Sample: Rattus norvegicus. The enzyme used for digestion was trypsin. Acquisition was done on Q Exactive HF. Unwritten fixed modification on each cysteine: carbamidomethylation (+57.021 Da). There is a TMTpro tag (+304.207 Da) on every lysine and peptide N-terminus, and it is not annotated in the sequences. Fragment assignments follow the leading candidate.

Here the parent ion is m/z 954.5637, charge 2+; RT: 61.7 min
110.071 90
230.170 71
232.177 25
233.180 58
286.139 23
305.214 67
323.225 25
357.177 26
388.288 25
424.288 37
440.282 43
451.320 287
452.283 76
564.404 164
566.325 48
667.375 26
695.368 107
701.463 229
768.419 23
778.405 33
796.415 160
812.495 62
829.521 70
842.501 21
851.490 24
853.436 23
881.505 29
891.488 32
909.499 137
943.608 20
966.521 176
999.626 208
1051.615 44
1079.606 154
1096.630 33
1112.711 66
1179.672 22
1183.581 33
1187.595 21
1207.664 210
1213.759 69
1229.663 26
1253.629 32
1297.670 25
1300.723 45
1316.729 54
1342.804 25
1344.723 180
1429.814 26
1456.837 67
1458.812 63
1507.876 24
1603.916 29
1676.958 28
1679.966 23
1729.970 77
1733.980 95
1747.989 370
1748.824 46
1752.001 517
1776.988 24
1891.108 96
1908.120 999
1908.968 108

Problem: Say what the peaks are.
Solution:
Imm-H	110.071
cleaved tag	305.214
a1	424.288
y1	451.320
b1	452.283
y2	564.404
b2	566.325
a3	667.375
b3	695.368
y3	701.463
a4	768.419
b4-H2O	778.405
b4	796.415
y4-NH3	812.495
y4	829.521
a5	881.505
b5-H2O	891.488
b5	909.499
b6	966.521
y6	999.626
a7	1051.615
b7	1079.606
y7	1112.711
a8	1179.672
b8	1207.664
y8	1213.759
a9	1316.729
y9	1342.804
b9	1344.723
y10	1456.837
prec	1908.120

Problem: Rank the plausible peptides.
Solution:
1. FNETIGLQHIK (almost certain, 99%)

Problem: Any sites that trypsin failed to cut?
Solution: No.

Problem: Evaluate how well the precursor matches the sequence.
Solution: Since the calculated m/z is 954.5636, the error works out to +0.1 ppm.